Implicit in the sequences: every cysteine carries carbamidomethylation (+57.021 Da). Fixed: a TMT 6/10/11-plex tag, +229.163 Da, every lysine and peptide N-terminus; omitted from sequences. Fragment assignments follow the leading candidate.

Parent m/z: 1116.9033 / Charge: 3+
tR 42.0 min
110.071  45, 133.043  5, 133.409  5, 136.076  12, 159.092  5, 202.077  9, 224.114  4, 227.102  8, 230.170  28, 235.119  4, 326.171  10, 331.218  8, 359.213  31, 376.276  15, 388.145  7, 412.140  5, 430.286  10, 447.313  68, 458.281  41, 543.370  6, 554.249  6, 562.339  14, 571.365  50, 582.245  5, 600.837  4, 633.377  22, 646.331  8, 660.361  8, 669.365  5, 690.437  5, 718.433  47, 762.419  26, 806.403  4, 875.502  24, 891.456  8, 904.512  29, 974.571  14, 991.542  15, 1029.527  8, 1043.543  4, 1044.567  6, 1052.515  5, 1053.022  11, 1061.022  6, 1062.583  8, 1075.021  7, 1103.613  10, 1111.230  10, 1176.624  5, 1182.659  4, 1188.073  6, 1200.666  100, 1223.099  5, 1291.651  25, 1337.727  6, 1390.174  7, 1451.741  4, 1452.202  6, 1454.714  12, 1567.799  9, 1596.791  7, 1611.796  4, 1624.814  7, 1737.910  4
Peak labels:
y(1)+ 376.276
y(2)+ 447.313
y(3)+ 562.339
y(4)+ 633.377
y(5)+ 762.419
y(6)+ 875.502
y(7)+ 974.571
y(8)+ 1103.613
y(9)+ 1200.666
y(9)++ 600.837
y(10)+ 1337.727
y(10)++ 669.365
y(12)+ 1611.796
y(12)++ 806.403
y(14)++ 891.456
y(16)++ 1029.527
y(20)++ 1223.099
b(1)+ 359.213
b(2)+ 458.281
b(3)+ 571.365
b(4)+ 718.433
b(5)+ 904.512
b(6)+ 991.542
b(7)+ 1062.583
b(8)+ 1176.624
b(9)+ 1291.651
b(10)+ 1454.714
b(11)+ 1567.799
b(12)+ 1624.814
b(13)+ 1737.910
b(16)++ 1075.021
b(18)++ 1188.073
y(9)-H2O+ 1182.659
y(10)-H2O++ 660.361
b(7)-H2O+ 1044.567
a(1)+ 331.218
a(2)+ 430.286
a(3)+ 543.370
a(4)+ 690.437
prec-NH3+++ 1111.230
int. PE 227.102
int. HP 235.119
int. PEV 326.171
int. SAND 388.145
int. CNH 412.140
imm. H 110.071
imm. C(cam) 133.043
imm. Y 136.076
imm. W 159.092
whole tag 230.170
Likeliest peptide: EVIFWSANDYLGLCNHPEVIEADAK
Certainty: 0.99
Not ruled out: nothing close
Modified residues: only the fixed ones | Bonds covered: 23 of 24 | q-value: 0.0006 | Neutral mass: 3347.688 Da | Stretches of unproven order: C14-N15

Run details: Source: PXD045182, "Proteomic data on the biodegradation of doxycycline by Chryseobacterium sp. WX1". The biological source of the sample is Chryseobacterium sp. P567. Protease for the digest: trypsin. Run on Orbitrap Exploris 480, fragmented with HCD.